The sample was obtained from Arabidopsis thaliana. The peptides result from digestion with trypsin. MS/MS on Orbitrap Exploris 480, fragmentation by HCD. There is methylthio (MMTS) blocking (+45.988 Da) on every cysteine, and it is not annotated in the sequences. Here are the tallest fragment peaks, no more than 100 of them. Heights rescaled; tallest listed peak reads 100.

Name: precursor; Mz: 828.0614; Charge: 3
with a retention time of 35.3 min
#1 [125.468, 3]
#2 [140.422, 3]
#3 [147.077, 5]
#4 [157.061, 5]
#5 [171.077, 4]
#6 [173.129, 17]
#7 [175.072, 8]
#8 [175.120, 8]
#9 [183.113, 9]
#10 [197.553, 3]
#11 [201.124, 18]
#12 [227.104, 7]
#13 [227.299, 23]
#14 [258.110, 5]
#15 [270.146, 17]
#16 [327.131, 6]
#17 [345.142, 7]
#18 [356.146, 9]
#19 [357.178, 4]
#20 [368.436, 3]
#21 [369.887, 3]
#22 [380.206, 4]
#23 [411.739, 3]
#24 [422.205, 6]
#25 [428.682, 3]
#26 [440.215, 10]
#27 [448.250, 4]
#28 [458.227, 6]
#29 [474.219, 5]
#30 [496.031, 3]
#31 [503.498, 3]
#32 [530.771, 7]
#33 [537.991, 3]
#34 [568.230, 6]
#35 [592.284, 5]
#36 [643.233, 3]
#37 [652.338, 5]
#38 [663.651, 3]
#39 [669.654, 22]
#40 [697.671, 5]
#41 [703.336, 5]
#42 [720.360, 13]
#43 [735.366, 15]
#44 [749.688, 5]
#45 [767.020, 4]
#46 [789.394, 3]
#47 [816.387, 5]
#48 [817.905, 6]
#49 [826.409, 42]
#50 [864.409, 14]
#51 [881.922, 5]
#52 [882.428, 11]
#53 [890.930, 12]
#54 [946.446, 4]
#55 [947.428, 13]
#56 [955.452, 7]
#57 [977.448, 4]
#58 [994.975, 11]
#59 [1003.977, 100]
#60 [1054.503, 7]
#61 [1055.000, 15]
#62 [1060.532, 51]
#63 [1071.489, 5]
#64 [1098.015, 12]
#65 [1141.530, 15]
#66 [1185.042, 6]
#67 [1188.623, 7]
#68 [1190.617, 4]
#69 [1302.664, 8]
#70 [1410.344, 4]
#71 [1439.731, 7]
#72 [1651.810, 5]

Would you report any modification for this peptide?
Modifications to report: none.

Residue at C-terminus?
Arginine, written R.

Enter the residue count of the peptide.
It contains 23 residues.

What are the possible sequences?
  LSSSTPEEPDHNKPVEGTETATR: 0.99

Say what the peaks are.
175.12 [y1], 448.25 [y4], 735.37 [y7], 864.41 [y8], 1060.53 [y10], 530.77 [y10(2+)], 1188.62 [y11], 1302.66 [y12], 1439.73 [y13], 1651.81 [y15], 826.41 [y15(2+)], 890.93 [y16(2+)], 955.45 [y17(2+)], 1003.98 [y18(2+)], 1054.50 [y19(2+)], 1098.02 [y20(2+)], 1141.53 [y21(2+)], 1185.04 [y22(2+)], 201.12 [b2], 946.45 [y9-NH3], 881.92 [y16-H2O(2+)], 994.98 [y18-H2O(2+)], 183.11 [b2-H2O], 270.15 [b3-H2O], 357.18 [b4-H2O], 458.23 [b5-H2O], 173.13 [a2], 147.08 [SS-CO internal], 157.06 [SS-H2O internal], 175.07 [SS internal], 227.10 [PE internal], 356.15 [PEE internal], 380.21 [HNK internal], 568.23 [PEEPD internal], 592.28 [PDHNK internal], 1055.00 [y19(2+)+i]

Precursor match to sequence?
Using the theoretical m/z of 828.0613, one obtains an error of +0.2 ppm.

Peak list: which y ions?
y1, y4, y7, y8, y10, y11, y12, y13, y15, y16, y17, y18, y19, y20, y21 and y22.